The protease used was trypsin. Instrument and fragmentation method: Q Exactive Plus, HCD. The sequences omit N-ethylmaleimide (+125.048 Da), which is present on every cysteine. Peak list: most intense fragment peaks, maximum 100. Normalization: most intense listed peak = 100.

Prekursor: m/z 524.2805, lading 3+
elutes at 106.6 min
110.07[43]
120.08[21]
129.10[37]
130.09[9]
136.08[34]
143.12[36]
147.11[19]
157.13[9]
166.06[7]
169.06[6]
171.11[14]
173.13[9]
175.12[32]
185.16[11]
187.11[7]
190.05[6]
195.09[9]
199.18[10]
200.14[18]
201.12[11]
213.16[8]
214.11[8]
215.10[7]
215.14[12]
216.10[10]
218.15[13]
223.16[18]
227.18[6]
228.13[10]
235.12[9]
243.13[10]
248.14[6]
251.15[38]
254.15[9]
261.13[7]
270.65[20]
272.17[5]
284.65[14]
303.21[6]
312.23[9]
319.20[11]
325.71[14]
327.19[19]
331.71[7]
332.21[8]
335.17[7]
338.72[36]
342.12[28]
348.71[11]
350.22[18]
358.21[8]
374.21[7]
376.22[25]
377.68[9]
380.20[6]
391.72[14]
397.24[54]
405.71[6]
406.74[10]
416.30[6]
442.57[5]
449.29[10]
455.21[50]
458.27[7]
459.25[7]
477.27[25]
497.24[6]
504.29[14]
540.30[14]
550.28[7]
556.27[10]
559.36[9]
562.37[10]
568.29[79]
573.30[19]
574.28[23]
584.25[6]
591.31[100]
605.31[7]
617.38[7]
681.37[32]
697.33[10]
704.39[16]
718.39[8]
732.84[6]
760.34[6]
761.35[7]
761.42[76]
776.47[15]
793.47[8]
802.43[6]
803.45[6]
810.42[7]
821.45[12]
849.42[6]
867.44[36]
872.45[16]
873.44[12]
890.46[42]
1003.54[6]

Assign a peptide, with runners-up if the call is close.
GHM[Oxidation]ILLEGINTGTAK
Posterior probability: 0.99

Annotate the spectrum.
y1 147.11; y2 218.15; y3 319.20; y4 376.22; y5 477.27; y6 591.31; y7 704.39; y8 761.42; y9 890.46; y10 1003.54; b2 195.09; b3 342.12; b4 455.21; b5 568.29; b5 2+ 284.65; b6 681.37; b7 810.42; b7 2+ 405.71; b8 867.44; y1-H2O 129.10; y1-NH3 130.09; y2-H2O 200.14; y2-NH3 201.12; y4-H2O 358.21; y5-H2O 459.25; y6-H2O 573.30; y6-NH3 574.28; y9-H2O 872.45; y9-NH3 873.44; b5-CH4SO 504.29; b5-H2O 550.28; b6-CH4SO 617.38; b8-CH4SO 803.45; b8-H2O 849.42; a5 540.30; internal GI-CO 143.12; internal GI 171.11; internal IL-CO 199.18; internal LE-CO 215.14; internal NT 216.10; internal IL 227.18; internal IN 228.13; internal LE 243.13; internal M[Oxidation]I 261.13; internal M[Oxidation]IL 374.21; H immonium 110.07

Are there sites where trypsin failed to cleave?
It has none.

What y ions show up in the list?
y1, y2, y3, y4, y5, y6, y7, y8, y9 and y10.

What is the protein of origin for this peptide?
Nuclear pore membrane glycoprotein 210 (Gp210, A1Z6H7), residues 195 to 209.